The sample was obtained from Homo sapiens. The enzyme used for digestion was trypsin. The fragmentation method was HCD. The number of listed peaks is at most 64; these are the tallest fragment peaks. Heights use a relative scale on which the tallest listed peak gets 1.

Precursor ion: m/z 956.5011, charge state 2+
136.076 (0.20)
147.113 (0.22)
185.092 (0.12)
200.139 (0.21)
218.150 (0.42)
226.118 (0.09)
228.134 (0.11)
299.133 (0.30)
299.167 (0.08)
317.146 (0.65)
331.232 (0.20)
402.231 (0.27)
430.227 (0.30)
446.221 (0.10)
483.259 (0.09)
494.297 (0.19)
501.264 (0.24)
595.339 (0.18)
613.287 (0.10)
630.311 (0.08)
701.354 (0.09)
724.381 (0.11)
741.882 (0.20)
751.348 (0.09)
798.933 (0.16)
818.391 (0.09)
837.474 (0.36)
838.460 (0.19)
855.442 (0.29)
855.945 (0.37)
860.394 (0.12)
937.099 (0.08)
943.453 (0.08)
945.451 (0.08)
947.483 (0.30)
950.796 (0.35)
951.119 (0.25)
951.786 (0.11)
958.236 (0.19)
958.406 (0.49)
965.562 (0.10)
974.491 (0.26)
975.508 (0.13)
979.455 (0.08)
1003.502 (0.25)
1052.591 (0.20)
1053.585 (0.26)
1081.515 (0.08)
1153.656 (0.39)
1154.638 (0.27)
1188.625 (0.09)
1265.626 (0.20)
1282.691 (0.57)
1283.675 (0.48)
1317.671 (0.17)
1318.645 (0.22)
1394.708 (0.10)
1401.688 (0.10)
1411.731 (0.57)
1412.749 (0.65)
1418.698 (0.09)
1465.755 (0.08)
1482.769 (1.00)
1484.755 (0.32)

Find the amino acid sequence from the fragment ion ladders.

The precursor appears at m/z 956.5011 with charge 2+; its neutral mass is 1910.988 Da.

From a start of water plus a proton (19.018), the y ions read from the C-terminal end:
y1 147.113: +128.095 = K
y2 218.150: +71.037 = A
y3 331.232: +113.082 = L/I
y4 494.297: +163.065 = Y
y5 595.339: +101.042 = T
y6 724.381: +129.042 = E
y7 837.474: +113.093 = L/I
y8 965.562: +128.088 = K
y9 1052.591: +87.029 = S
y10 1153.656: +101.065 = T
y11 1282.691: +129.035 = E
y12 1411.731: +129.040 = E
y13 1482.769: +71.038 = A
Remaining mass between the last y ion and MH+: 429.23 = residues left unassigned

The b-ion series, read from the N-terminus, with a start of 1.007 (one proton):
b(n) 317.146: +316.139 = a gap consistent with C(+57.02) + R
b(n) 430.227: +113.081 = L/I
b(n) 501.264: +71.037 = A
b(n) 630.311: +129.047 = E
b(n) 860.394: +230.083 = a gap consistent with E + T
b(n) 1188.625: +328.231 = residues left unassigned
b(n) 1317.671: +129.046 = E

Sequence with mass gaps: [gap 316.139]LAEETSKLETYLAK. Read L as L or I.

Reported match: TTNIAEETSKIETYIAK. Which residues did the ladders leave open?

316.139 = TTN (calculated 316.138)
The whole peptide comes to 1910.984 Da, against 1910.988 measured.

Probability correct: 0.99
Fragment matches: Imm-Y 136.076; y1 147.113; b2-H2O 185.092; y2-H2O 200.139; y2 218.150; int(NI) 228.134; b3-H2O 299.133; b3 317.146; y3 331.232; a4 402.231; b4 430.227; int(ETSK) 446.221; b5-H2O 483.259; y4 494.297; b5 501.264; y5 595.339; b6-NH3 613.287; b6 630.311; b13-NH3++ 701.354; y6 724.381; y13++ 741.882; y7 837.474; y15++ 855.442; y15++ iso1 855.945; b8 860.394; prec-H2O++ 947.483; y8 965.562; y9 1052.591; y9 iso1 1053.585; y10 1153.656; b11 1188.625; y11 1282.691; b12 1317.671; y12-NH3 1394.708; b13-NH3 1401.688; y12 1411.731; b13 1418.698; y13-NH3 1465.755; y13 1482.769